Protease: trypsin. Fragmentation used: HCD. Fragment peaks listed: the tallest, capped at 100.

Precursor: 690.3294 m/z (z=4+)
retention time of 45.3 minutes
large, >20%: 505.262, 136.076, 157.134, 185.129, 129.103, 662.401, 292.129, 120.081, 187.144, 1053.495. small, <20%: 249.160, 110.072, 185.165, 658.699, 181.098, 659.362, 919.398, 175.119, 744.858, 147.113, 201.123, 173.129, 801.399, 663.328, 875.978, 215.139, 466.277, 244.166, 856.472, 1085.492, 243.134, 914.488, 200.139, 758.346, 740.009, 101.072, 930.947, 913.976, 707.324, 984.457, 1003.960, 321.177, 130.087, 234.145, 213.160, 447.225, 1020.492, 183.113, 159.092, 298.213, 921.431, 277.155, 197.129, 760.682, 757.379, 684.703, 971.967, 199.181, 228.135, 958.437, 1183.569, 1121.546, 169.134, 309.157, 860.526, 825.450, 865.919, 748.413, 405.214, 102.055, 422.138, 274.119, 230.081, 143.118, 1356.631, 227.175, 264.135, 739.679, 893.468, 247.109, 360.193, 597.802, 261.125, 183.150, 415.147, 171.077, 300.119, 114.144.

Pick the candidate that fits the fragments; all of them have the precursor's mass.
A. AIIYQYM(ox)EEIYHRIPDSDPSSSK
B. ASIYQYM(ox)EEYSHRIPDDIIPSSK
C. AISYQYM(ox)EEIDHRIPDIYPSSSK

Candidate A. Count the b and y ions that match: 14 for A, 3 for B and 5 for C.

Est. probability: 0.99
Fragment assignments: Q immonium (101.072) | E immonium (102.055) | H immonium (110.072) | y1-H2O (129.103) | y1-NH3 (130.087) | Y immonium (136.076) | y1 (147.113) | a2 (157.134) | b2 (185.129) | int II-CO (199.181) | int EI-CO (215.139) | int II (227.175) | y2 (234.145) | int EI (243.134) | int IY-CO (249.160) | int YQ-CO (264.135) | int IY (277.155) | int YQ (292.129) | b3 (298.213) | int PDS (300.119) | y3 (321.177) | int IYQ (405.214) | int PDSD (415.147) | y5 (505.262) | y12(2+) (663.328) | y7 (707.324) | y13(2+) (744.858) | y14(2+) (801.399) | y15(2+) (865.919) | y9 (919.398) | y16-H2O(2+) (921.431) | y17-CH4SO(2+) (971.967) | y17(2+) (1003.960) | y18-CH4SO(2+) (1053.495) | y18(2+) (1085.492)